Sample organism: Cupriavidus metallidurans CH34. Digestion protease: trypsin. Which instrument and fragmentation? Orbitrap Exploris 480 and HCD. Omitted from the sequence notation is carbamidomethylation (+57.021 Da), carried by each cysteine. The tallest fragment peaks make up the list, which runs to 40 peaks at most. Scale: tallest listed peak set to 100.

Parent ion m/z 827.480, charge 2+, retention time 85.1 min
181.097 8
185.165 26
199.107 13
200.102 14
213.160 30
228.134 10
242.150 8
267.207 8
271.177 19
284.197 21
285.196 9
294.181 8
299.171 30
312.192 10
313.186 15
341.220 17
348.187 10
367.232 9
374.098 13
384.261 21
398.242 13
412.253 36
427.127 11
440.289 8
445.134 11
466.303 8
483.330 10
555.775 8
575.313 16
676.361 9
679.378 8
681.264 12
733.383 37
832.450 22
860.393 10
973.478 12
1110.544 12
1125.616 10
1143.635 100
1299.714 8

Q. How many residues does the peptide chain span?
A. Its length is 18 residues.

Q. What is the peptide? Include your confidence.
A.
1) LVAAGVPTIVGTGAVNSK (prob. 0.99)

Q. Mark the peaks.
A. 181.097 internal PT-18 | 185.165 a2 | 199.107 internal PT | 200.102 internal AAG | 213.160 b2 | 228.134 internal AGV | 242.150 internal VAA | 284.197 b3 | 294.181 internal PTI-18 | 299.171 internal VAAG | 312.192 internal PTI | 348.187 y3 | 384.261 a5 | 412.253 b5 | 575.313 y6 | 676.361 y7 | 733.383 y8 | 832.450 y9 | 1125.616 y12-18 | 1143.635 y12 | 1299.714 y14

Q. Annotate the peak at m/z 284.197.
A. The signal at m/z 284.197 corresponds to b3, namely the first 3 residues (LVA), charge 1+.